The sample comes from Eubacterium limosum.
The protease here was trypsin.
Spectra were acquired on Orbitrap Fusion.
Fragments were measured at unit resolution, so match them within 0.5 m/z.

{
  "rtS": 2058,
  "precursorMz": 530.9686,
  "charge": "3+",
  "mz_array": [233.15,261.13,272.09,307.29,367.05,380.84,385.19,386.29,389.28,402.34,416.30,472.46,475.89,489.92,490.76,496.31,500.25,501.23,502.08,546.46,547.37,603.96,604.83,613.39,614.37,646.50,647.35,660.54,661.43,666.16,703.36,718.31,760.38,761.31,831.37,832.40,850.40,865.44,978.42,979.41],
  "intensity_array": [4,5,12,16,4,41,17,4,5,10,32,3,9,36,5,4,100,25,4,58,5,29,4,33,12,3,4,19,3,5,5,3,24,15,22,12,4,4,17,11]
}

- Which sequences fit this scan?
  FLKEEIAFLDIPR (99%)

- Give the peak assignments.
  y2 +PR 272.09 | y3 +I 385.19 | y4 +D 500.25 | y5 +L 613.39 | y5^2 307.29 | b2 +FL 261.13 | b3 +K 389.28 | b5 +EE 647.35 | b8 +IAF 978.42 | b8^2 489.92 | b9^2 +L 546.46 | b10^2 +D 603.96 | b11^2 +I 660.54 | a2 233.15 | y6^2 or b6^2 380.84 | y7^2 or b7^2 416.30 | y6 or b6 760.38 | y7 or b7 831.37 | y3 iso1 386.29 | y5 iso1 614.37 | b8 iso1 979.41